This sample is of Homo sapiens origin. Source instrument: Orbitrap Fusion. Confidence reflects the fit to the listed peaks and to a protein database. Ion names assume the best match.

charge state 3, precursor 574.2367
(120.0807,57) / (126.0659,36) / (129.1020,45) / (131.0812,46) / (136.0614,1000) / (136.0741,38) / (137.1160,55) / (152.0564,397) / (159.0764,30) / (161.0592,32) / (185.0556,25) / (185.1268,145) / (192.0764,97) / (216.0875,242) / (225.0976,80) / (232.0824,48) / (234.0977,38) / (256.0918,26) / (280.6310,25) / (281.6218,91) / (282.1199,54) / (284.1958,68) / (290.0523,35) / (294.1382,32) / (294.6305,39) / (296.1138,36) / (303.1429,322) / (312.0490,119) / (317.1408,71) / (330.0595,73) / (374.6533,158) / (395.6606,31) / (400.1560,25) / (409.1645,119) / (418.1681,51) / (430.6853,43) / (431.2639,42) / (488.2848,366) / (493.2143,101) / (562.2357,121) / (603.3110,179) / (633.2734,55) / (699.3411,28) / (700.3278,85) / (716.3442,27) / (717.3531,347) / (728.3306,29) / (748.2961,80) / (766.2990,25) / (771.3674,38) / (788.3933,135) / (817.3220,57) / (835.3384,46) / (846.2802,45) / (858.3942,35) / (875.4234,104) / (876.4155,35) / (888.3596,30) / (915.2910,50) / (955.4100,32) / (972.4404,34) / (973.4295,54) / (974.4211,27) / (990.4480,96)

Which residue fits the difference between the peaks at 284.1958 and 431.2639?
Gap of 147.0681 observed, consistent with residue mass 147.0684 for phenylalanine (F).

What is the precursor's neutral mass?
Computed: 1719.688 Da. Method: (m/z − 1.00728) × 3.

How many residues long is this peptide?
A total of 16 residues.

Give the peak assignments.
185.1268	y1
284.1958	y2
431.2639	y3
488.2848	y4
603.3110	y5
717.3531	y6
788.3933	y7
875.4234	y8
990.4480	y9
225.0976	b2
282.1199	b3
493.2143	b5
846.2802	b8
699.3411	y6-H2O
700.3278	y6-NH3
771.3674	y7-NH3
858.3942	y8-NH3
972.4404	y9-H2O
973.4295	y9-NH3
562.2357	b6-H3PO4
281.6218	b6-H3PO4 2+
633.2734	b7-H3PO4
317.1408	b7-H3PO4 2+
748.2961	b8-H3PO4
374.6533	b8-H3PO4 2+
835.3384	b9-H3PO4
915.2910	b9-H2O
418.1681	b9-H3PO4 2+
131.0812	int. SA-CO
159.0764	int. SA
120.0807	F immonium
876.4155	y8 M+1
974.4211	y9-NH3 M+1

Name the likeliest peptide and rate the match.
HSGPNS[Phospho]ADSANDGFVR[Label:13C(6)15N(4)]
Assignment confidence: high

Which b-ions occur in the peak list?
b2, b3, b5 and b8.